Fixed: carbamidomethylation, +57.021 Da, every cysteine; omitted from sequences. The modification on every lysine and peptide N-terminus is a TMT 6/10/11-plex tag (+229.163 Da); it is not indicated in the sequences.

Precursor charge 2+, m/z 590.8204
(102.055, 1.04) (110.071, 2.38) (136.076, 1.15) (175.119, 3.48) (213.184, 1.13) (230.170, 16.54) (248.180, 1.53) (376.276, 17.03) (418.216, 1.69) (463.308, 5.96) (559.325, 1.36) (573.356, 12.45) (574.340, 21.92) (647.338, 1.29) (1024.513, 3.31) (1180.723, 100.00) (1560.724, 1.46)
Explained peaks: 136.076 imm Y | 175.119 y_1 | 230.170 whole tag | 647.338 b_4
Peptide call: ASCVPVYR - high, 90%
Monoisotopic mass: 1179.6273 Da
Matched intensity: 12%
Cleavages seen: 2 of 7
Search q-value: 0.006
Protein match: Sarcosine dehydrogenase, mitochondrial (SARDH, Q9UL12)
Residues: 742-749
Observed mass: 1179.626 Da
Stretches of unproven order: A1-V4, P5-Y7

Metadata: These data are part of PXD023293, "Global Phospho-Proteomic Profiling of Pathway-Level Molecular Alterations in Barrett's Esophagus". The sample is from Homo sapiens. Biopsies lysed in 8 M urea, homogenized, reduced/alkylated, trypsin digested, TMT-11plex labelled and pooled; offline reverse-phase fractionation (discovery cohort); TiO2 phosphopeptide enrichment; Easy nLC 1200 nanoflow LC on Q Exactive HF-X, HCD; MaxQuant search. Conditions of this sample: material: esophageal biopsy; multiplexed: Barrett's esophagus, paired adjacent normal and non-Barrett's control biopsies. The protein sample was treated with trypsin for digestion. Acquired on Q Exactive HF-X. Multiply charged fragments may be listed at their singly charged m/z, since the data were charge-deconvoluted.